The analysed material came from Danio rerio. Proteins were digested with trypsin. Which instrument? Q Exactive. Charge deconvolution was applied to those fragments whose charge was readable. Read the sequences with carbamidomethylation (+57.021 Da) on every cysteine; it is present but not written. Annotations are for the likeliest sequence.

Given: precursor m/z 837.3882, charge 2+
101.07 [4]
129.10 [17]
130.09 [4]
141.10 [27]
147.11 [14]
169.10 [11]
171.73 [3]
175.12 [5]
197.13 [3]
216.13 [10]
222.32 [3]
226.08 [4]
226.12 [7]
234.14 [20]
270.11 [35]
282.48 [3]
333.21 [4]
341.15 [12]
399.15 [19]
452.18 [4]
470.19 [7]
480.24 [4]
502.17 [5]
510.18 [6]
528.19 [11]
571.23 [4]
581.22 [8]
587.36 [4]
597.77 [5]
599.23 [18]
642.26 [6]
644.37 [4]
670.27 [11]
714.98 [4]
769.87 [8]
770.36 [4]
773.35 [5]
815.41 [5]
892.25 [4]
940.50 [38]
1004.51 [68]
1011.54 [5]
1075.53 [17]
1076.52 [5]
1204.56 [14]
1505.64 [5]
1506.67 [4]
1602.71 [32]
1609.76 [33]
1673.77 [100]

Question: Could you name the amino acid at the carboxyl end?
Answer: It is lysine (K).

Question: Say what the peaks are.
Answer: 147.11 y(1) +K, 234.14 y(2) +S, 333.21 y(3) +V, 480.24 y(4) +M(+15.99), 1004.51 y(9), 1075.53 y(10) +A, 1602.71 y(15), 169.10 b(2) +AP, 226.12 b(3) +G, 341.15 b(4) +D, 470.19 b(5) +E, 599.23 b(6) +E, 670.27 b(7) +A, 129.10 y(1)-H2O, 130.09 y(1)-NH3, 216.13 y(2)-H2O, 940.50 y(9)-CH4SO, 1011.54 y(10)-CH4SO, 452.18 b(5)-H2O, 581.22 b(6)-H2O, 141.10 a(2), 571.23 a(6), 1673.77 precursor, 270.11 internal PGD, 399.15 internal PGDE, 528.19 internal PGDEE

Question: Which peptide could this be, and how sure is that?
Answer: APGDEEAPAENLM(+15.99)VSK [almost certain, 99%]

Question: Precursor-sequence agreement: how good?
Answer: Theory gives m/z 837.3880; the error is then +0.3 ppm.

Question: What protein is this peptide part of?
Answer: FXYD domain-containing ion transport regulator (fxyd6, Q7SZ52), residues 75 to 90.